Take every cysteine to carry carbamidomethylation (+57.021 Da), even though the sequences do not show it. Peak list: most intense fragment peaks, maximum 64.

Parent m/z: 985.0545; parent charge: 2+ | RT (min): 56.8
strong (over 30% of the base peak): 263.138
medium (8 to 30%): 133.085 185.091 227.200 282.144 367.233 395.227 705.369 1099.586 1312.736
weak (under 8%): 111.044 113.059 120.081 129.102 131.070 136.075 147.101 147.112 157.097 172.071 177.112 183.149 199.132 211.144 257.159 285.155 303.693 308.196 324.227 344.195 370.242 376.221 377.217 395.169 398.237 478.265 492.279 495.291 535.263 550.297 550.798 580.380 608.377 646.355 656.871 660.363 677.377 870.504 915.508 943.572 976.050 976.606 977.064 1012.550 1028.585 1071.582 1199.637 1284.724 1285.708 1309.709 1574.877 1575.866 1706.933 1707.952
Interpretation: SPPLPPGPWGLPIIGNLPF
Reliability: very high
Molecular formula: C98H145N21O22; Theoretical neutral mass: 1968.0873 Da; Share of listed intensity explained: 63%; Bonds covered: 9 of 18; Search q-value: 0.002; Measured neutral mass: 1968.094 Da; Order not fixed by the main ion series: S1-P2, P6-G7, P8-L11, P12-I13, I14-N16, P18-F19
Identified fragments: F immonium (120.08), a2 (157.10), GN internal (172.07), PL-CO internal (183.15), b2 (185.09), PL internal (211.14), y2 (263.14), b3 (282.14), IGN internal (285.16), PPL internal (308.20), LPI internal (324.23), a4 (367.23), y3 (376.22), b4-H2O (377.22), b4 (395.23), IIGN internal (398.24), b5 (492.28), PIIGN internal (495.29), PPGPW internal (535.26), PIIGNL internal (608.38), b7 (646.36), y6 (660.36), y8 (870.50), b11 (1099.59), y15 (1574.88), b16-H2O (1575.87)

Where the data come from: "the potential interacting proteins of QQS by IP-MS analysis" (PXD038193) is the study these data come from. organism=Arabidopsis thaliana. Experimental condition: material: anthers; time: flower stage 12-15; genotype: QQS overexpression (35S:QQS-Flag); extract: anti-FLAG immunoprecipitation. Enzymatic digestion was performed using trypsin. Spectra were recorded on LTQ using HCD fragmentation.